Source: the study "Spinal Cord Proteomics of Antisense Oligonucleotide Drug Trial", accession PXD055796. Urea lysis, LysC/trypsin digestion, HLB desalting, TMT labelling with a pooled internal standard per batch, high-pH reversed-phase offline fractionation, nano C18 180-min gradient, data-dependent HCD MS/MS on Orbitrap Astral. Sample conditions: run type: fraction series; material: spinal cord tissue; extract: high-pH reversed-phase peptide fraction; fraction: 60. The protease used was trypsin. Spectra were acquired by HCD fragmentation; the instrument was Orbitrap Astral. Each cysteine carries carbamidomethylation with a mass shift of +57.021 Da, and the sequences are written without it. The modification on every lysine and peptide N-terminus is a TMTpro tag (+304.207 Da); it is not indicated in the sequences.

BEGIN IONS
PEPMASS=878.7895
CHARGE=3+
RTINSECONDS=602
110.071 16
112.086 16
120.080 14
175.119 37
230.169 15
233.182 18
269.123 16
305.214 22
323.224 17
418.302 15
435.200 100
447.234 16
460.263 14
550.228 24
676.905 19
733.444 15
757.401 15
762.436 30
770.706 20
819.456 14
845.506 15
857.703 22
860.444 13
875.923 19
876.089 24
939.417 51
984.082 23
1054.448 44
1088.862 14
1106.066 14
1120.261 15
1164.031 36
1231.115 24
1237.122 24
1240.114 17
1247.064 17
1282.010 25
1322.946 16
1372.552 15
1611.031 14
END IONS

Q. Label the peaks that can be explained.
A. imm(R-NH3) = 112.09, imm(F) = 120.08, y1 = 175.12, tag ion = 305.21, b1 = 418.30, y3 = 435.20, y4 = 550.23, b8^2 = 676.91, b9^2 = 733.44, b5 = 762.44, b6 = 819.46, y7 = 939.42, y8 = 1054.45

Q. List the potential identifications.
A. ISGAEGTKLDDEFLDMER (99%)

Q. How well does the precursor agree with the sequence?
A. The error is -1.4 ppm, given a calculated m/z of 878.7907.

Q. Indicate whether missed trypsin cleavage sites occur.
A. 1 altogether: after K8.